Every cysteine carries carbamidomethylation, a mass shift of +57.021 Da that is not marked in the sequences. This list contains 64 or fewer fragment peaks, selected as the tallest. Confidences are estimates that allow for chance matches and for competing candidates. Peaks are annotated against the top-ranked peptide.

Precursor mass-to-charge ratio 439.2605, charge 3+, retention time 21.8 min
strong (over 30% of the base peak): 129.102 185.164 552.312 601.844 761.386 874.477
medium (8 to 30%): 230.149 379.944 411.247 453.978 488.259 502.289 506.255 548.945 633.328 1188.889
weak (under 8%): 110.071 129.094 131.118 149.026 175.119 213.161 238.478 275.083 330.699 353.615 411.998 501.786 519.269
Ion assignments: y1-H2O = 129.10 | a2 = 185.16 | b2 = 213.16 | TK internal = 230.15 | y8++ = 501.79 | y8++ 13C = 502.29 | y9++ = 552.31 | y10++ = 601.84 | y5 = 633.33 | y6 = 761.39 | y7 = 874.48
Candidates:
  LVTKLQNSERK [confident, 99%]
Mods: none; Formula: C56H102N18O18; Explained intensity: 74%; Source protein: Nuclear protein 1 (NUPR1, O60356); Position in protein: 66-76

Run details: Sampled organism(s): Homo sapiens. Proteolysis: trypsin. Note that fragmentation was by HCD.